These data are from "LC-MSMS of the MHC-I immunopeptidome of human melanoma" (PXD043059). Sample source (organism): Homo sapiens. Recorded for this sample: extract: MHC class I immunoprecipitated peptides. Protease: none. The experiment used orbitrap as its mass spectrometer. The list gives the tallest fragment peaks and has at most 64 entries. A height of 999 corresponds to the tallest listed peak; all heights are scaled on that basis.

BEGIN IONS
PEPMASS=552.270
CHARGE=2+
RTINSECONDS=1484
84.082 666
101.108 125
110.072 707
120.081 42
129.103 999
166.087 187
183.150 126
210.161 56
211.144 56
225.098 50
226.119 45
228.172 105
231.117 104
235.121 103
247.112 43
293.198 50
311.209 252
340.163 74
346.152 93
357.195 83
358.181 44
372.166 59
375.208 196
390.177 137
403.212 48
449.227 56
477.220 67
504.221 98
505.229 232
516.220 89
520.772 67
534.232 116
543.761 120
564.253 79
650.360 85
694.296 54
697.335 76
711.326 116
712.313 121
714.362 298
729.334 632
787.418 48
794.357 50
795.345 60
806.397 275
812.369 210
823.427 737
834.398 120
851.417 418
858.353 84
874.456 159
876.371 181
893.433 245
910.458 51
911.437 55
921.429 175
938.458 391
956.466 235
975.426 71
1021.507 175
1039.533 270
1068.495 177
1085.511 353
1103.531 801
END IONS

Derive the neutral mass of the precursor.
(m/z − 1.00728) × 2 = 1102.525 Da.

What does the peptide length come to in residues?
9 amino acid residues.

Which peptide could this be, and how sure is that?
KVM[+15.9949]PQNHSF
Reliability: firm, 99%

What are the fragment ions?
84.08,imm(K-NH3)
101.11,a1+
110.07,imm(H)
120.08,imm(F)
166.09,y1+
210.16,b2-H2O+
211.14,b2-NH3+
228.17,b2+
311.21,b3-CH4SO+
340.16,internal-PQN
357.20,b3-H2O+
358.18,b3-NH3+
372.17,y3-H2O+
375.21,b3+
390.18,y3+
477.22,internal-PQNH
504.22,y4+
543.76,precursor-NH3++
564.25,internal-PQNHS
650.36,b6-CH4SO+
697.34,b6-NH3+
711.33,y6-H2O+
712.31,y6-NH3+
714.36,b6+
729.33,y6+
787.42,b7-CH4SO+
812.37,y7-CH4SO+
823.43,a7+
834.40,b7-NH3+
851.42,b7+
858.35,y7-H2O+
874.46,b8-CH4SO+
876.37,y7+
910.46,a8+
911.44,y8-CH4SO+
921.43,b8-NH3+
938.46,b8+
1103.53,precursor+

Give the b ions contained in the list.
b2, b3, b6, b7 and b8.